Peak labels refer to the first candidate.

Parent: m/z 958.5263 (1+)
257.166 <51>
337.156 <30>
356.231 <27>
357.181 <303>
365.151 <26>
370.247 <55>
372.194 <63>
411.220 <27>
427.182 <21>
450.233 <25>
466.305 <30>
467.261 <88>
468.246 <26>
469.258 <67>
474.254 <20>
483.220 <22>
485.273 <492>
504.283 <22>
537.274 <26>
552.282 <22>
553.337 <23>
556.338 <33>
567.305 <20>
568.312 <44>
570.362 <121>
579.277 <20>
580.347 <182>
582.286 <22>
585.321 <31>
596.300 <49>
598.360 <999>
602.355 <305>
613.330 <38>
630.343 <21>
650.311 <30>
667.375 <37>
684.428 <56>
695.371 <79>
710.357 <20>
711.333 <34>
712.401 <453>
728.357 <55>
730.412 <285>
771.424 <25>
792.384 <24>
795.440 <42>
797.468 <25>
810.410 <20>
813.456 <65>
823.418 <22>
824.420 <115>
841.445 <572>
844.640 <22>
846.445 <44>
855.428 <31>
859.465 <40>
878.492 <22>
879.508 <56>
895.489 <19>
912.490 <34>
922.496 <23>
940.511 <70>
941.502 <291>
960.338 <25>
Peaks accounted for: [(474.254, "y4"), (602.355, "y5"), (730.412, "y6"), (357.181, "b3"), (485.273, "b4"), (598.360, "b5"), (712.401, "b6"), (841.445, "b7"), (585.321, "y5-NH3"), (467.261, "b4-H2O"), (468.246, "b4-NH3"), (580.347, "b5-H2O"), (695.371, "b6-NH3"), (824.420, "b7-NH3"), (570.362, "a5"), (813.456, "a7"), (940.511, "p-H2O"), (941.502, "p-NH3"), (257.166, "int QK"), (356.231, "int KIN"), (370.247, "int QKI"), (372.194, "int DQK")]
First choice: LDQKINEV
Chance of being right: 0.99
Formula: C41H71N11O15; Mass error: +6.2 ppm; Protein: Ornithine decarboxylase (ODC1, P11926); Position in protein: 24-31; Organism: Homo sapiens; Neutral mass: 957.519 Da

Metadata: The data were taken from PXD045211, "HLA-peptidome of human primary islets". Biological source: Homo sapiens. Recorded for this sample: material: pancreatic islets; clinical group: non-diabetic donor; treatment: none (untreated); extract: HLA class I-bound peptides (W6/32 immunoprecipitation). Take into account that no protease digestion was applied to these peptides. For these measurements the instrument was timsTOF SCP.